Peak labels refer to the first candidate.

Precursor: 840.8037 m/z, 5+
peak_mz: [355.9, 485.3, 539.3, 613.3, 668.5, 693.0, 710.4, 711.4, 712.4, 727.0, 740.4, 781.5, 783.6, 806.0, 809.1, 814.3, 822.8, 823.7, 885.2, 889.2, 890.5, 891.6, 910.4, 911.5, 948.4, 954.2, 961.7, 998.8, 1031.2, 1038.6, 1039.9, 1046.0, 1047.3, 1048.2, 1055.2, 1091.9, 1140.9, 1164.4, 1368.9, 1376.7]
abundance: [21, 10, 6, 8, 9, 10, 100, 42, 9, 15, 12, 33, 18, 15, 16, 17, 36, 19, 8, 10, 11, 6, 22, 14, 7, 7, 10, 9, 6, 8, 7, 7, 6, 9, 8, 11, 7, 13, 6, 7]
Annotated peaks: 485.3: y3; 613.3: y4; 710.4: y5; 355.9: y5++; 781.5: y6; 910.4: y7; 889.2: y15++; 1047.3: b19++; 809.1: b22+++; 885.2: b24+++; 1376.7: b25++; 1140.9: b31+++; 1164.4: b32+++; 711.4: y5 M+1; 911.5: y7 M+1
Peptide call: N[+0.9840]PFNKPNIETGENHN[+0.9840]GQSISNENDVKPISIEAPQFYR [long shot]; NPFN[+0.9840]KPNIETGENHN[+0.9840]GQSISNENDVKPISIEAPQFYR [long shot]; N[+0.9840]PFNKPN[+0.9840]IETGENHNGQSISNENDVKPISIEAPQFYR [long shot]; NPFNKPN[+0.9840]IETGENHN[+0.9840]GQSISNENDVKPISIEAPQFYR [long shot]

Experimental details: In terms of species, the sample is from Saccharomyces cerevisiae. Recorded for this sample: material: Snf2-GFP affinity purification; extract: GFP nanobody pull-down, in-gel trypsin digest. Digestion of the proteins employed trypsin. MS instrument: Orbitrap Fusion. Fragment m/z values are accurate only to about 0.5.